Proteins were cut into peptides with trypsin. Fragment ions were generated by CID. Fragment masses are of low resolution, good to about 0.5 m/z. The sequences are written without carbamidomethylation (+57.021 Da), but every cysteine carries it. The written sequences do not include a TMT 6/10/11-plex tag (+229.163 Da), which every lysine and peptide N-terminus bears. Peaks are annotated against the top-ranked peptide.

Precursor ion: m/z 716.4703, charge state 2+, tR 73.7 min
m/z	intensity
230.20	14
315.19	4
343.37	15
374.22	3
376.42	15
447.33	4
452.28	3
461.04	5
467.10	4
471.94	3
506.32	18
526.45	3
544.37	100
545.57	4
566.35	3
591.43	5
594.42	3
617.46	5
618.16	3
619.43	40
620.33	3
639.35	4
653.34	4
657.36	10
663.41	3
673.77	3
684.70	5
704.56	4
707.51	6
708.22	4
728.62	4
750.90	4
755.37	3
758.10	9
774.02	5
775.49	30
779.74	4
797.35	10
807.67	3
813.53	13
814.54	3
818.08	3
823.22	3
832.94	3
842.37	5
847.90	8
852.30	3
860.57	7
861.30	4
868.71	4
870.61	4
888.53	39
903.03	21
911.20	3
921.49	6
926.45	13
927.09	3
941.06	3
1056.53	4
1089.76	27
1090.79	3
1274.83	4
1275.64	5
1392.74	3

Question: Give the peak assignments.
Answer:
376.42	y1 +K
447.33	y2 +A
544.37	y3 +P
657.36	y4 +L
813.53	y6 +VG
926.45	y7 +L
1089.76	y8 +Y
343.37	b1 +I
506.32	b2 +Y
619.43	b3 +L
775.49	b5 +VG
888.53	b6 +L
1056.53	b8 +PA
526.45	y3-H2O
870.61	b6-H2O
315.19	a1
591.43	a3
860.57	a6
707.51	p-H2O^2
620.33	b3 13C
814.54	y6 13C
1090.79	y8 13C

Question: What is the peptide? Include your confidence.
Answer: {"IYLVGLPAK": "very high, 99%"}

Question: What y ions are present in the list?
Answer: y1, y2, y3, y4, y6, y7 and y8.